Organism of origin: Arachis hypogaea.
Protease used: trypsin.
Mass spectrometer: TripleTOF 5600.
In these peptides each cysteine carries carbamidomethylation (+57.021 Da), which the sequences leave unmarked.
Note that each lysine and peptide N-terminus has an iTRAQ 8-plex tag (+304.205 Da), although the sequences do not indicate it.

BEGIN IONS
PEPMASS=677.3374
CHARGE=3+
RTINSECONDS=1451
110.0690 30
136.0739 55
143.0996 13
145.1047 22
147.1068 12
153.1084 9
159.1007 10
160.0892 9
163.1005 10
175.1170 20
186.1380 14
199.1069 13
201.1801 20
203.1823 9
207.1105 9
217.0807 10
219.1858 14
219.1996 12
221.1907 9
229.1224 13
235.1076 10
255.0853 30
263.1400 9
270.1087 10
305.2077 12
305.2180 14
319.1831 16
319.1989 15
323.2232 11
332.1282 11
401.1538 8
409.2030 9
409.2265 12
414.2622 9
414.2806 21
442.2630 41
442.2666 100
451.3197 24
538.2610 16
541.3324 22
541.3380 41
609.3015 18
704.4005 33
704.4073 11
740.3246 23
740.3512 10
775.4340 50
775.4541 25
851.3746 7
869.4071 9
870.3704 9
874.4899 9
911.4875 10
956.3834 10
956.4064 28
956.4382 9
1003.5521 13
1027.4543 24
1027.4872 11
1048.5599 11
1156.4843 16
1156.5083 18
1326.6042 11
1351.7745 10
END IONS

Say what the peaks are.
175.1170 y1
409.2265 y3
538.2610 y4
609.3015 y5
740.3512 y6
956.4064 y8
1027.4543 y9
1156.4843 y10
1326.6042 y12
442.2666 b1
541.3380 b2
704.4005 b3
775.4340 b4
1003.5521 b6
851.3746 y7-H2O
414.2806 a1
207.1105 internal-YA-CO
217.0807 internal-SE
235.1076 internal-YA
263.1400 internal-VY
332.1282 internal-EMA
110.0690 immonium H
136.0739 immonium Y

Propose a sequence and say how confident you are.
HVYAVEASEMAEYAR (0.99)